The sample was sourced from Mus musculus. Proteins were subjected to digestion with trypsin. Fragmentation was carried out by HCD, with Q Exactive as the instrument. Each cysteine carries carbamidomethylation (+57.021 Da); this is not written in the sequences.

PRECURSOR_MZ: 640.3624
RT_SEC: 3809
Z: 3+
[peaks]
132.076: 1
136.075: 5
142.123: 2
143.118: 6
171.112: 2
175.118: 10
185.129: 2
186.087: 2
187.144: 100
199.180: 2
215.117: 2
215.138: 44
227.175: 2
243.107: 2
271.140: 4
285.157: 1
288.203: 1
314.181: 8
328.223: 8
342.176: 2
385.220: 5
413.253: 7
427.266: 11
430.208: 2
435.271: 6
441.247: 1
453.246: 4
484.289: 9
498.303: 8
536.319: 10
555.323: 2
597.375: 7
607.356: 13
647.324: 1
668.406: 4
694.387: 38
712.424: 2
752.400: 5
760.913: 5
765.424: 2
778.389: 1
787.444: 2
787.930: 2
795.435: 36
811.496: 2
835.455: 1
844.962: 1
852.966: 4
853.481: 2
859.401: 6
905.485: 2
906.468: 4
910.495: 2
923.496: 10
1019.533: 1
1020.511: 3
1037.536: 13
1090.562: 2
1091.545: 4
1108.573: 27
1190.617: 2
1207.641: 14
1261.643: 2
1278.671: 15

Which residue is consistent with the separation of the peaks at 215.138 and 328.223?
For a gap of 113.085, the match is leucine or isoleucine (L/I), with residue mass 113.084.

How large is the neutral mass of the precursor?
A neutral mass of 1918.065 Da follows from (m/z − 1.00728) × 3.

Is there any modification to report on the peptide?
Yes. Modification list: a diglycine remnant of ubiquitin on K5.

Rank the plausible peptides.
TLLAK(+114.04)AVANQTSATFLR
Certainty: 99%

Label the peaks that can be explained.
175.118 = y(1) +R, 288.203 = y(2) +L, 435.271 = y(3) +F, 536.319 = y(4) +T, 607.356 = y(5) +A, 694.387 = y(6) +S, 795.435 = y(7) +T, 923.496 = y(8) +Q, 1037.536 = y(9) +N, 1108.573 = y(10) +A, 1207.641 = y(11) +V, 1278.671 = y(12) +A, 760.913 = y(13)²⁺ +K(+114.04), 852.966 = y(15)²⁺ +LA, 215.138 = b(2) +TL, 328.223 = b(3) +L, 811.496 = b(7), 905.485 = y(8)-H2O, 906.468 = y(8)-NH3, 453.246 = y(8)-H2O²⁺, 1019.533 = y(9)-H2O, 1020.511 = y(9)-NH3, 1090.562 = y(10)-H2O, 1091.545 = y(10)-NH3, 1190.617 = y(11)-NH3, 1261.643 = y(12)-NH3, 752.400 = y(13)-NH3²⁺, 187.144 = a(2), 143.118 = internal AV-CO, 171.112 = internal AV, 185.129 = internal LA, 186.087 = internal AN, 199.180 = internal LL-CO, 227.175 = internal LL, 243.107 = internal NQ, 285.157 = internal VAN, 314.181 = internal AK(+114.04), 385.220 = internal AK(+114.04)A, 413.253 = internal K(+114.04)AV, 427.266 = internal LAK(+114.04), 484.289 = internal AK(+114.04)AV, 498.303 = internal LAK(+114.04)A

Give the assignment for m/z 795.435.
The peak at m/z 795.435 comes from y(7), that is, the last 7 residues (TSATFLR), charge 1+.

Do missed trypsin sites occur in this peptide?
Zero missed sites.

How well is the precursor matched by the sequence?
Compared with the calculated m/z (640.3618), the error amounts to +0.9 ppm.